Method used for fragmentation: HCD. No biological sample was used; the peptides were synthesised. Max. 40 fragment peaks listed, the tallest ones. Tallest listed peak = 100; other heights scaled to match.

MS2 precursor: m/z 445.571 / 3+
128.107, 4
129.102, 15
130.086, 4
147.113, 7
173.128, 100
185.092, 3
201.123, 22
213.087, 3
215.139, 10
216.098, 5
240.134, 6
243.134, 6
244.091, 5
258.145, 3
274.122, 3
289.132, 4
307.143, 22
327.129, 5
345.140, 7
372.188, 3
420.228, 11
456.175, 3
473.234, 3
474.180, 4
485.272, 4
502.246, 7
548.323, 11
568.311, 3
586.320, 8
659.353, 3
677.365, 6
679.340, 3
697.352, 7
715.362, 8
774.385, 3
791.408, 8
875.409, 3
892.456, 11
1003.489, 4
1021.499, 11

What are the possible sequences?
ISIETNEKIC(+57.02)K
P(correct): 99%

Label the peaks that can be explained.
147.11: y1, 307.14: y2, 420.23: y3, 548.32: y4, 677.37: y5, 791.41: y6, 892.46: y7, 1021.50: y8, 201.12: b2, 129.10: y1-H2O, 130.09: y1-NH3, 289.13: y2-H2O, 659.35: y5-H2O, 774.39: y6-NH3, 1003.49: y8-H2O, 502.25: y8-H2O++, 173.13: a2, 215.14: internal-IE-CO, 216.10: internal-TN, 240.13: internal-EK-H2O, 243.13: internal-IE, 244.09: internal-NE, 258.15: internal-EK, 274.12: internal-IC(+57.02), 327.13: internal-ETN-H2O, 345.14: internal-ETN, 372.19: internal-NEK, 473.23: internal-TNEK, 474.18: internal-ETNE, 485.27: internal-NEKI